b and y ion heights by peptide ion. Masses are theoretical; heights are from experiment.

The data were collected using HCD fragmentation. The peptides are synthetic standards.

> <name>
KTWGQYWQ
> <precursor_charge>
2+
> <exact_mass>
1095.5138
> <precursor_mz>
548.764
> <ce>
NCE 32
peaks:
(147.076 100%) <y1>
(764.373 42%) <b6>
(333.156 19%) <y2>
(950.452 19%) <b7>
(601.309 13%) <b5>
(416.229 5%) <b3>
(230.150 4%) <b2>
//

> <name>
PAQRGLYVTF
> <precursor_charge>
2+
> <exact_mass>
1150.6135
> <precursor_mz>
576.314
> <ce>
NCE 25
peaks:
(885.494 100%) <b8>
(267.134 78%) <y2>
(493.775 58%) <b9++>
(786.426 46%) <b7>
(443.251 44%) <b8++>
(393.716 35%) <b7++>
(166.086 24%) <y1>
(986.542 20%) <b9>
(623.362 14%) <b6>
(983.531 6%) <y8>
(1054.568 5%) <y9>
(169.097 4%) <b2>
(366.202 4%) <y3>
(312.185 3%) <b6++>
(453.257 3%) <b4>
(529.266 2%) <y4>
(297.156 1%) <b3>
(855.472 1%) <y7>
//

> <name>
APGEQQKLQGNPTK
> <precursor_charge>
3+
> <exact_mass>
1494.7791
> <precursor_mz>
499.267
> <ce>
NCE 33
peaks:
(664.352 100%) <y12++>
(712.878 37%) <y13++>
(345.213 26%) <y3>
(516.278 24%) <y5>
(644.336 24%) <y6>
(757.420 24%) <y7>
(147.113 18%) <y1>
(169.097 14%) <b2>
(635.841 10%) <y11++>
(885.515 10%) <y8>
(248.160 6%) <y2>
(571.320 6%) <y10++>
(379.214 4%) <y7++>
(459.256 4%) <y4>
(611.278 4%) <b6>
(739.373 4%) <b7>
(1013.574 4%) <y9>
(226.119 2%) <b3>
(355.161 2%) <b4>
(443.261 2%) <y8++>
(483.220 2%) <b5>
(507.291 2%) <y9++>
//

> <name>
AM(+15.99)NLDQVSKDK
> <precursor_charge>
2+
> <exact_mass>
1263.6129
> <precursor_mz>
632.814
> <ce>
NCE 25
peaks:
(219.080 100%) <b2>
(819.421 100%) <y7>
(1046.548 100%) <y9>
(477.267 67%) <y4>
(523.777 67%) <y9++>
(704.394 67%) <y6>
(262.140 33%) <y2>
(333.123 33%) <b3>
(446.207 33%) <b4>
(561.234 33%) <b5>
(597.295 33%) <y10++>
//

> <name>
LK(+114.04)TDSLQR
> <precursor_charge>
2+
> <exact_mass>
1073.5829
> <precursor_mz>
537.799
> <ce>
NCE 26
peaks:
(719.368 100%) <y6>
(481.257 28%) <y7++>
(356.229 18%) <b2>
(503.294 11%) <y4>
(618.321 11%) <y5>
(175.119 6%) <y1>
(457.277 6%) <b3>
(961.506 6%) <y7>
(900.479 4%) <b7>
(303.178 3%) <y2>
(572.304 3%) <b4>
(416.262 2%) <y3>
(772.420 2%) <b6>
//

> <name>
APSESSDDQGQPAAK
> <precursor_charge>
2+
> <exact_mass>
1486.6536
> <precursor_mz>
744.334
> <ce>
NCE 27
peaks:
(386.240 100%) <y4>
(708.815 99%) <y14++>
(1103.496 52%) <y11>
(1319.571 40%) <y13>
(1102.428 38%) <b11>
(1016.464 33%) <y10>
(385.172 21%) <b4>
(169.097 20%) <b2>
(929.432 19%) <y9>
(699.378 18%) <y7>
(571.320 17%) <y6>
(814.405 16%) <y8>
(1232.539 15%) <y12>
(218.150 14%) <y2>
(789.290 14%) <b8>
(256.129 12%) <b3>
(472.204 12%) <b5>
(147.113 10%) <y1>
(674.263 10%) <b7>
(660.289 7%) <y13++>
(917.348 7%) <b9>
(1341.555 6%) <b14>
(1270.518 5%) <b13>
(289.187 4%) <y3>
(514.298 4%) <y5>
(559.236 3%) <b6>
(974.370 3%) <b10>
(552.252 2%) <y11++>
//